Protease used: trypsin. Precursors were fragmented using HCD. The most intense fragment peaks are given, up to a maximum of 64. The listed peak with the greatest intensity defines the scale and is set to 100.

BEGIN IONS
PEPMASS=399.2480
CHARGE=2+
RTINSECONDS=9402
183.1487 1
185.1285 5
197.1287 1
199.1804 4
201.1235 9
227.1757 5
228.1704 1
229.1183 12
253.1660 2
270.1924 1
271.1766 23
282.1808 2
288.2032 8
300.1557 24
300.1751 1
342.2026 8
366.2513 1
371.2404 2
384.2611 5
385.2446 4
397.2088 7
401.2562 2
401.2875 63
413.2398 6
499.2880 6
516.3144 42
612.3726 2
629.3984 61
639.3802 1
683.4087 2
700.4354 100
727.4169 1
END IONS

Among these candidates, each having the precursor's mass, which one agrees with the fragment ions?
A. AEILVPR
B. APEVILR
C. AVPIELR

B fits best. Matched b and y ions stand at 1 for A, 4 for B and 1 for C.

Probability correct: 90%
Other contenders: PAEVILR [10%]
Assignments under the best match: 288.2032 y2 | 401.2875 y3 | 629.3984 y5 | 397.2088 b4 | 270.1924 y2-H2O | 271.1766 y2-NH3 | 384.2611 y3-NH3 | 612.3726 y5-NH3 | 199.1804 internal-IL-CO | 201.1235 internal-EV-CO | 227.1757 internal-IL | 229.1183 internal-EV | 342.2026 internal-EVI